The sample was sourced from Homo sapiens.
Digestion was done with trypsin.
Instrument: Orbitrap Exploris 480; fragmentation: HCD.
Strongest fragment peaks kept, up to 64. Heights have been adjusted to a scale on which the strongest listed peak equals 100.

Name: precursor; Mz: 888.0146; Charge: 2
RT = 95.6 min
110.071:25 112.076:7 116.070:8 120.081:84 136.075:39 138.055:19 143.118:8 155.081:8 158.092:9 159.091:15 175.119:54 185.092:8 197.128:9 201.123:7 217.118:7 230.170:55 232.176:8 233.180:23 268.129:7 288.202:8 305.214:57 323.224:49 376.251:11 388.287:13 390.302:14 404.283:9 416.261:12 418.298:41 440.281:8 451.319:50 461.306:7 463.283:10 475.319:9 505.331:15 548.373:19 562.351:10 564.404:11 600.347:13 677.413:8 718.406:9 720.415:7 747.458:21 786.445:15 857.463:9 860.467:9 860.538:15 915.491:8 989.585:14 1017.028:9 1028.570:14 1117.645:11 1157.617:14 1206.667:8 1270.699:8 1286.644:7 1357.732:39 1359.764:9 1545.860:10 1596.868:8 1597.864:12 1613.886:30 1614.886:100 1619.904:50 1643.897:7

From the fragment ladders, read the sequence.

The precursor m/z of 888.0146 at charge 2+ translates to a neutral mass of 1774.015 Da.

Reading from the C-terminal end, the y series starts at water plus a proton (19.018):
y1 175.119: +156.101 = R
y3 416.261: +241.142 = possibly L/I + Q
y? 786.445: +370.184 = a gap that this step does not resolve
y? 915.491: +129.046 = E
y? 1028.570: +113.079 = L/I
y? 1157.617: +129.047 = E
y? 1270.699: +113.082 = L/I
y? 1357.732: +87.033 = S
The last y ion falls 417.29 short of MH+, which corresponds to L/I with the terminal +304.21

The b-ion series, read from the N-terminus, with a start of 1.007 (one proton):
b1 418.298: +417.291 = L/I with the terminal +304.21
b2 505.331: +87.033 = S
b4 747.458: +242.127 = possibly E + L/I
b5 860.538: +113.080 = L/I
b6 989.585: +129.047 = E
b7 1117.645: +128.060 = Q
b9 1359.764: +242.119 = possibly E + L/I, or N + Q
Delta (MH+ - H2O - last b): 397.25 = a gap that this step does not resolve

The steps fix [TMTpro]-LSLELEQ<gap 242.119><gap 241.142>R, where a mass stands for residues that they leave open. I and L are not distinguished.

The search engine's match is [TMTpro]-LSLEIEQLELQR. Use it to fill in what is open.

- LE: calculated 242.127, observed 242.119
- LQ: calculated 241.143, observed 241.142
Total: 1774.016 Da calculated, 1774.015 Da from the precursor.

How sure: high
Peak labels: y1 175.12; y3 416.26; y6 786.45; y7 915.49; y8 1028.57; y9 1157.62; y10 1270.70; y11 1357.73; b1 418.30; b2 505.33; b4 747.46; b5 860.54; b6 989.59; b7 1117.65; b9 1359.76; y1-17 158.09; a1 390.30; intact tag 305.21